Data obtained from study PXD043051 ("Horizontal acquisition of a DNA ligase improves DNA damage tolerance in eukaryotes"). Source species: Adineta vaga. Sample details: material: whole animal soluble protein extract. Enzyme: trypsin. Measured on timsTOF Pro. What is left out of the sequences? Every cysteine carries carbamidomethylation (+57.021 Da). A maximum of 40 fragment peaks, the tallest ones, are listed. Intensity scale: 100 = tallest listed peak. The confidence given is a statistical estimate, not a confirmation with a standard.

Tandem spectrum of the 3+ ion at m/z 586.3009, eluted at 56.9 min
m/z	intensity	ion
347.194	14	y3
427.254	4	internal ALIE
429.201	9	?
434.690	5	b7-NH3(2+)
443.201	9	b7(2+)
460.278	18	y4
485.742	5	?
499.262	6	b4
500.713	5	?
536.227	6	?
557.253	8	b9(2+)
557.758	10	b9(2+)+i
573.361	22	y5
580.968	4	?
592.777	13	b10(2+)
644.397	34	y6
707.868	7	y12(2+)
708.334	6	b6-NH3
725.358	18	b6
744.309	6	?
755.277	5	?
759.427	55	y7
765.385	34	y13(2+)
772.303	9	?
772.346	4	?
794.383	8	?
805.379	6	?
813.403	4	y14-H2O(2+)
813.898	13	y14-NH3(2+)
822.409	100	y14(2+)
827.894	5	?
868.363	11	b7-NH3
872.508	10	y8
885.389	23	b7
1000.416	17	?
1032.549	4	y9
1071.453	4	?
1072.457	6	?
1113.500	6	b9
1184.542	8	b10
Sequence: INDRPECLDALIEAK (0.99)
Backbone bonds with an ion: 11 of 14
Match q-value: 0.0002
Measured neutral mass: 1755.881 Da
Cleavage: one end was not made by the enzyme
Order taken from the database: P5-E6, E13-K15